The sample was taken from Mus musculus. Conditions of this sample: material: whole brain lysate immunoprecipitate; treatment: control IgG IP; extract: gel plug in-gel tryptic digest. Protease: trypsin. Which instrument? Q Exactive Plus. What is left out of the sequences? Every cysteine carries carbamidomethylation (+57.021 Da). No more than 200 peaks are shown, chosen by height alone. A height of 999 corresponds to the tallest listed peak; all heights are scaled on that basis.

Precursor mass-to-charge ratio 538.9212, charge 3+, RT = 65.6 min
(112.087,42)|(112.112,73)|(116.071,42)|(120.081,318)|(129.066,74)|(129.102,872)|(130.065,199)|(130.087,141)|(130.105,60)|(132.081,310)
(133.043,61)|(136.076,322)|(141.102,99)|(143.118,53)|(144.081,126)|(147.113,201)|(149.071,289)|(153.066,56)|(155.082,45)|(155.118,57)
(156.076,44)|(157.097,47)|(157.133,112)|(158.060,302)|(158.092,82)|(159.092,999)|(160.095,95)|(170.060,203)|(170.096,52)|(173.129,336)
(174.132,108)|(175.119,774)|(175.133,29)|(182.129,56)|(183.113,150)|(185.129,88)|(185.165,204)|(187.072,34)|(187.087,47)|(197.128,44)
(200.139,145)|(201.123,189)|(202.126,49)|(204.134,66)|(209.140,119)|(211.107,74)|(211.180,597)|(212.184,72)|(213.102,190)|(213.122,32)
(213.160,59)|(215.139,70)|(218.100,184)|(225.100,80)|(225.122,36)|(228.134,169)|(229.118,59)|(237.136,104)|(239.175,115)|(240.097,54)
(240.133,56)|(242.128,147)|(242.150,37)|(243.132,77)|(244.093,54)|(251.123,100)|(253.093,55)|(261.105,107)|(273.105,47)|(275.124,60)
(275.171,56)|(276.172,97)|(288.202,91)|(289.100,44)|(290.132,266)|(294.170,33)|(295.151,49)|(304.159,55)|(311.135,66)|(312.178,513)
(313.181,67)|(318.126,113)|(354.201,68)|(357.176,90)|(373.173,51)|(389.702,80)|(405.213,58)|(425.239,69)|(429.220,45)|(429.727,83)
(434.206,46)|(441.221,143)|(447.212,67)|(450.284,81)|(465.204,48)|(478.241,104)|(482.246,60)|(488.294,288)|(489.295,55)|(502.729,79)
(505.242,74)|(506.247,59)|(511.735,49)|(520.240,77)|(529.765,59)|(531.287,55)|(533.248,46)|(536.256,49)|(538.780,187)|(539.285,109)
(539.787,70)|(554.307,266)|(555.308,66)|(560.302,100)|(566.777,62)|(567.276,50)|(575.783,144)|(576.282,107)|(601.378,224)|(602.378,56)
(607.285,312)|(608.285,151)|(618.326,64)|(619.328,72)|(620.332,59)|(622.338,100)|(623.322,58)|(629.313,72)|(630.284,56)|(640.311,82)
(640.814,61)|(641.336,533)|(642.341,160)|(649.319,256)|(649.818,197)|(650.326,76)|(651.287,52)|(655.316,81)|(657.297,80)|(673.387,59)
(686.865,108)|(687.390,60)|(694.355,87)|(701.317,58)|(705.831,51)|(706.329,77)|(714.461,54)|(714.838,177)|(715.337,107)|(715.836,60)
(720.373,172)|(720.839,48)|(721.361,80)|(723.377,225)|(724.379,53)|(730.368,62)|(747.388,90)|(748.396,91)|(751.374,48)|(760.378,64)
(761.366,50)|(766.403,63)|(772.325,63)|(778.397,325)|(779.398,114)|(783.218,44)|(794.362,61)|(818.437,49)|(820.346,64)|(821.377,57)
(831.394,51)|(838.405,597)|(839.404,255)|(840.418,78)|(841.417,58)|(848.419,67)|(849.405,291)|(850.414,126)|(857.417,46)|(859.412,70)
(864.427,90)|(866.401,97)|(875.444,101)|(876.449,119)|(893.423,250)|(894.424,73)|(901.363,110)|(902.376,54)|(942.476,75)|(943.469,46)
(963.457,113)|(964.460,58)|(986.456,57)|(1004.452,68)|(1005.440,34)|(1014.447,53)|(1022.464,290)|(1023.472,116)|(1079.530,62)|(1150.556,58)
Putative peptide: WMFKEDHSLEHR
Estimated confidence: confident
Calculated monoisotopic mass: 1613.7409 Da | Precursor mass error: +0.5 ppm | Cleavages seen: 11 of 11 | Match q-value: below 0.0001 | Neutral mass: 1613.742 Da | Order taken from the database: none
Annotated peaks:
y1: 175.119
y2: 312.178
y3: 441.221
y4: 554.307
y5: 641.336
y6: 778.397
y6^2+: 389.702
y7: 893.423
y7^2+: 447.212
y8: 1022.464
y8^2+: 511.735
y9: 1150.556
y9^2+: 575.783
y10^2+: 649.319
y11^2+: 714.838
b2: 318.126
y1-17: 158.092
y2-18: 294.170
y2-17: 295.151
y5-18: 623.322
y6-17: 761.366
y8-18: 1004.452
y8-17: 1005.440
y8-18^2+: 502.729
y9-18^2+: 566.777
y10-18^2+: 640.311
y11-18^2+: 705.831
y11-17^2+: 706.329
a2: 290.132
prec-17^3+: 533.248
int(KED): 373.173
int(FKE): 405.213
int(FKED): 520.240
int(MFKE): 536.256
immonium R-17: 112.087
immonium F: 120.081
immonium W: 159.092
immonium W isotope: 160.095
y2 isotope: 313.181
y4 isotope: 555.308
y9-18^2+ isotope: 567.276
y9^2+ isotope: 576.282
y10-18^2+ isotope: 640.814
y5 isotope: 642.341
y10^2+ isotope: 649.818
y10^2+ 2nd isotope: 650.326
y11^2+ isotope: 715.337
y11^2+ 2nd isotope: 715.836
y6 isotope: 779.398
y7 isotope: 894.424
y8 isotope: 1023.472